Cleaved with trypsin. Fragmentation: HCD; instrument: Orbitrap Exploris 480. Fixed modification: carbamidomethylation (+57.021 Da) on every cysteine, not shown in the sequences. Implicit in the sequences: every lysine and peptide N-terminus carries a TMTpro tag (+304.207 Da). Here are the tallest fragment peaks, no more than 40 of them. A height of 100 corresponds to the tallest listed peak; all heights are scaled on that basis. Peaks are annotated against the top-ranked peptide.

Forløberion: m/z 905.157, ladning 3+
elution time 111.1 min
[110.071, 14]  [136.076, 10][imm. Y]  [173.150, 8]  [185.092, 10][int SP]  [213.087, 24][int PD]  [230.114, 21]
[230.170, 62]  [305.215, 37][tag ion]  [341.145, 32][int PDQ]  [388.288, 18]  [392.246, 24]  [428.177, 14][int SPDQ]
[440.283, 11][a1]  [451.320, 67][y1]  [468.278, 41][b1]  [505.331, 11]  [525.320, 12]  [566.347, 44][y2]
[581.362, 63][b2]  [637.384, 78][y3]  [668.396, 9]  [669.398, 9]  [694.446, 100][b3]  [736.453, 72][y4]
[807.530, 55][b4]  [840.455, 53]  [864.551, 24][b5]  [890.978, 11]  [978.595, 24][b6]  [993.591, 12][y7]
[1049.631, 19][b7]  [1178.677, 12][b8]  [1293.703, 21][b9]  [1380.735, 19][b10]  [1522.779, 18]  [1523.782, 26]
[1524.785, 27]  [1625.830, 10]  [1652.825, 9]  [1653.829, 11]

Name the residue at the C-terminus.
Lysine, i.e. K.

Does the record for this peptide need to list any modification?
None to report.

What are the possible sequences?
YLLLGNAEDSPDQSGIVADK
Confidence in the match: almost certain

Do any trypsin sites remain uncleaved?
Zero.

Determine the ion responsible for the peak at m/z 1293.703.
At m/z 1293.703: b9, corresponding to the first 9 residues (YLLLGNAED), charge 1+.

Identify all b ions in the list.
b1, b2, b3, b4, b5, b6, b7, b8, b9 and b10.

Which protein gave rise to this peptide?
Netrin-1 (NTN1, O95631), residues 555 to 574.